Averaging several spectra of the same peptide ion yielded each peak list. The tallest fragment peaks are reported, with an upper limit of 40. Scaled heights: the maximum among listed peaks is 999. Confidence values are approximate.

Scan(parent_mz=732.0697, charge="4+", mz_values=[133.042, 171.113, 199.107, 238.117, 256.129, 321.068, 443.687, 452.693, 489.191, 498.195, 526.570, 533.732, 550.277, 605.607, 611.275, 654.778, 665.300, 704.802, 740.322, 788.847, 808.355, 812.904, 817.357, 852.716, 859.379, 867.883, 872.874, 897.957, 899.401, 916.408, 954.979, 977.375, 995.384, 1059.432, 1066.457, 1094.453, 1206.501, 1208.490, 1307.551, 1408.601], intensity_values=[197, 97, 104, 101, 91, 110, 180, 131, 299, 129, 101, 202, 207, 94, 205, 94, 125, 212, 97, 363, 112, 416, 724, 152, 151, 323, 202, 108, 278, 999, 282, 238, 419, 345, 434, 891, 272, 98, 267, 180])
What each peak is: 550.277 [y4], 665.300 [y5 +D], 899.401 [y7 +SF], 1059.432 [y8 +C(+57.02)], 1206.501 [y9 +F], 1307.551 [y10 +T], 1408.601 [y11 +T], 704.802 [y11²⁺], 740.322 [y12²⁺ +A], 788.847 [y13²⁺ +P], 817.357 [y14²⁺ +G], 867.883 [y15²⁺ +T], 916.408 [y16²⁺ +P], 611.275 [y16³⁺], 321.068 [b2 +C(+57.02)C(+57.02)], 995.384 [b8], 498.195 [b8²⁺], 1094.453 [b9 +V], 808.355 [y14-H2O²⁺], 977.375 [b8-H2O], 489.191 [b8-H2O²⁺], 133.042 [a1], 1066.457 [a9], 171.113 [internal-PT-CO], 199.107 [internal-PT], 238.117 [internal-PTG-H2O], 256.129 [internal-PTG]
Putative peptide: C(+57.02)C(+57.02)ALRSC(+57.02)SVPTGPATTFC(+57.02)SFDKSC(+57.02)R, probability 99%
Modifications: carbamidomethylation on C1, carbamidomethylation on C2, carbamidomethylation on C7, carbamidomethylation on C18 and carbamidomethylation on C24
Formula: C118H189N37O40S5
Calculated monoisotopic mass: 2924.2496 Da
Explained intensity: 78%
Bonds covered: 14 of 24
From protein: Keratin-associated protein 3-1 (KRTAP3-1, Q9BYR8)
Position in protein: 3-27

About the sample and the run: This one is from Homo sapiens. Peptides were fragmented with HCD.